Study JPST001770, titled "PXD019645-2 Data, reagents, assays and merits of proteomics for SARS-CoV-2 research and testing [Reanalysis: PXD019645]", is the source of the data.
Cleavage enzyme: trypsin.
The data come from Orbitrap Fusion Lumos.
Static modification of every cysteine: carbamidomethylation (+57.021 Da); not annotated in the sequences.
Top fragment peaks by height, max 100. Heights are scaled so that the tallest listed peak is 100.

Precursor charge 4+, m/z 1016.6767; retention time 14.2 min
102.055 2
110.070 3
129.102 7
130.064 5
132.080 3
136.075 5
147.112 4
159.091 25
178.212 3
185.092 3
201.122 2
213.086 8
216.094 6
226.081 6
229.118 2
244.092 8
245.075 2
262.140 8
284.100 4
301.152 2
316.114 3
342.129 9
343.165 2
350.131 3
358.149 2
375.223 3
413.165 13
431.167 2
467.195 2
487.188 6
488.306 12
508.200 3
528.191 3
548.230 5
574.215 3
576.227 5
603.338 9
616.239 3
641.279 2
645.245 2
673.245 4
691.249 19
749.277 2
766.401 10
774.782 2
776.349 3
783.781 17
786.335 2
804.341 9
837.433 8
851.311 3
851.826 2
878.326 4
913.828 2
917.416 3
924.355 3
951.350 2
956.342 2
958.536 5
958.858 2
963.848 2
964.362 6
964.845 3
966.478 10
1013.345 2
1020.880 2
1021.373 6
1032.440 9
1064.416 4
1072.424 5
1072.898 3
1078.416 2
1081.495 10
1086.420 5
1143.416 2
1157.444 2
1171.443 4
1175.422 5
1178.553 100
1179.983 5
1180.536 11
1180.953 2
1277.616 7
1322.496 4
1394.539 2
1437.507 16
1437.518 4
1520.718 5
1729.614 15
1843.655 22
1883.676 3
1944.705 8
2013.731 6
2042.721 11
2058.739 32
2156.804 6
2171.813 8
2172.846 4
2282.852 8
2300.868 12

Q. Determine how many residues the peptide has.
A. It has 34 residues.

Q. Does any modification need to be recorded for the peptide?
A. No, none.

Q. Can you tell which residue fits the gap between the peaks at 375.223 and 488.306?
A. The difference is 113.083, which corresponds to leucine or isoleucine (L/I), residue mass 113.084.

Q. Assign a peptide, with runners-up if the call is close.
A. KGDSNSCEHCFDEYNTNLEGWNEVPDEAYDLLDK, 0.99

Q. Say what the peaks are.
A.
immonium E 102.055
immonium H 110.070
y1-H2O 129.102
immonium Y 136.075
y1 147.112
immonium W 159.091
int(PD-CO) 185.092
int(EV-CO) 201.122
int(PD) 213.086
int(NE-H2O) 226.081
int(EV) 229.118
int(NE) 244.092
int(DE) 245.075
y2 262.140
b3 301.152
int(DEA) 316.114
int(PDE) 342.129
int(AYD) 350.131
int(GWN) 358.149
y3 375.223
int(PDEA) 413.165
y4 488.306
b9++ 508.200
int(PDEAY) 576.227
y5 603.338
b7 749.277
y6 766.401
b13-H2O++ 774.782
b13++ 783.781
y7 837.433
b8 878.326
b15-NH3++ 913.828
b16-H2O++ 963.848
b16-NH3++ 964.362
y8 966.478
b17-H2O++ 1020.880
b17-NH3++ 1021.373
y9 1081.495
b18++ 1086.420
b10 1175.422
y10 1178.553
y11 1277.616
b11 1322.496
b12 1437.518
y13 1520.718
b14 1729.614
b15 1843.655
b16 1944.705
b17 2058.739
b18 2171.813
b19-H2O 2282.852
b19 2300.868